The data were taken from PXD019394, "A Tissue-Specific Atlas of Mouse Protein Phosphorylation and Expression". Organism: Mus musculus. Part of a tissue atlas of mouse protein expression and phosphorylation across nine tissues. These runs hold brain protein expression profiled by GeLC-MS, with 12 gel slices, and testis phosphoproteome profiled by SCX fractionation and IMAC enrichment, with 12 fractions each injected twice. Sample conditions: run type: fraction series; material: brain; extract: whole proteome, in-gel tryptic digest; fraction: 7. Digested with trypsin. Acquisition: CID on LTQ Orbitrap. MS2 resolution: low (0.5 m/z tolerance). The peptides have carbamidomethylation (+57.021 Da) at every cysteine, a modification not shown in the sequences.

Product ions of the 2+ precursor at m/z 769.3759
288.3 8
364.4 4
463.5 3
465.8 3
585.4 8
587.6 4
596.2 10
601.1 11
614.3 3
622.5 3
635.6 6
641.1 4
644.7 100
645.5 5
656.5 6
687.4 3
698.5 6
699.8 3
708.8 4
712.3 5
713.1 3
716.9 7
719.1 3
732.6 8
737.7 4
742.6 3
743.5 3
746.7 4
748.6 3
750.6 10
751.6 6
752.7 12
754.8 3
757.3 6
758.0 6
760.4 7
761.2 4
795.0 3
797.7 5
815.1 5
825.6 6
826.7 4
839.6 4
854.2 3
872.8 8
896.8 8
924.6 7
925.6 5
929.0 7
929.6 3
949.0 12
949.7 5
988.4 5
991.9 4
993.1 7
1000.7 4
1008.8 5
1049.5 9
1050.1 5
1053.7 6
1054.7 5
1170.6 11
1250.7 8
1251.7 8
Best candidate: SYPHEVQFFDLR (very strong, 98%)
PTMs: none
Chemical formula: C72H100N18O20
Mass error: +0.7 ppm
Bond coverage: 5 of 11
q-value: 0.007
Protein match: Chaperone Ric-8A (Ric8a, Q3TIR3)
Position in protein: 155-166
Stretches of unproven order: S1-Y2, P3-H4, Q7-D10, L11-R12
Interpreted peaks: 288.3 (y2 +LR), 825.6 (y6), 924.6 (y7 +V), 1053.7 (y8 +E), 644.7 (y10++ +PH), 614.3 (b5), 1250.7 (b10), 596.2 (b5-H2O or y9++), 925.6 (y7 isotope), 1054.7 (y8 isotope)